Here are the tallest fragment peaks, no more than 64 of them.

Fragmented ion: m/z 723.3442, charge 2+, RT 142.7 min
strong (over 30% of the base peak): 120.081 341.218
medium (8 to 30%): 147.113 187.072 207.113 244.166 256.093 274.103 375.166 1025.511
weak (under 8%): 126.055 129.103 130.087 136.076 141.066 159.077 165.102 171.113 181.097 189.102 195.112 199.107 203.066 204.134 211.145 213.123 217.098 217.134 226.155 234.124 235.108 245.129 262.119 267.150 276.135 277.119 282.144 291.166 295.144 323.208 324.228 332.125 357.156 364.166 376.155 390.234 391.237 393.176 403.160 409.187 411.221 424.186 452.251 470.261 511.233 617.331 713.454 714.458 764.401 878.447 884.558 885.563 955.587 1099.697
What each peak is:
* 147.113 = y1
* 244.166 = y2
* 341.218 = y3
* 470.261 = y4
* 617.331 = y5
* 764.401 = y6
* 878.447 = y7
* 1025.511 = y8
* 187.072 = b2
* 274.103 = b3
* 129.103 = y1-H2O
* 130.087 = y1-NH3
* 226.155 = y2-H2O
* 323.208 = y3-H2O
* 452.251 = y4-H2O
* 256.093 = b3-H2O
* 403.160 = b4-H2O
* 159.077 = a2
* 195.112 = int. PP
* 203.066 = int. DS
* 207.113 = int. SF-CO
* 217.098 = int. SF-H2O
* 234.124 = int. FN-CO
* 235.108 = int. SF
* 262.119 = int. FN
* 267.150 = int. FF-CO
* 277.119 = int. FE
* 295.144 = int. FF
* 409.187 = int. FFN
* 424.186 = int. FFE
* 120.081 = imm. F
Suggested sequence: ADSFFNFFEPPK
Est. probability: 0.99
Modifications: none; Precursor mass error: +5.2 ppm; Share of listed intensity explained: 77%; Backbone bonds with an ion: 10 of 11; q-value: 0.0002; Source protein: Nucleosome assembly protein 1-like 1 (nap-1, Q19007); Measured neutral mass: 1444.674 Da

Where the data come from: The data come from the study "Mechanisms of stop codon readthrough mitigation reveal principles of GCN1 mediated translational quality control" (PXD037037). Species listed for the study: Caenorhabditis elegans and Homo sapiens. Proteolysis: trypsin. Precursors were fragmented using HCD; instrument: Q Exactive HF.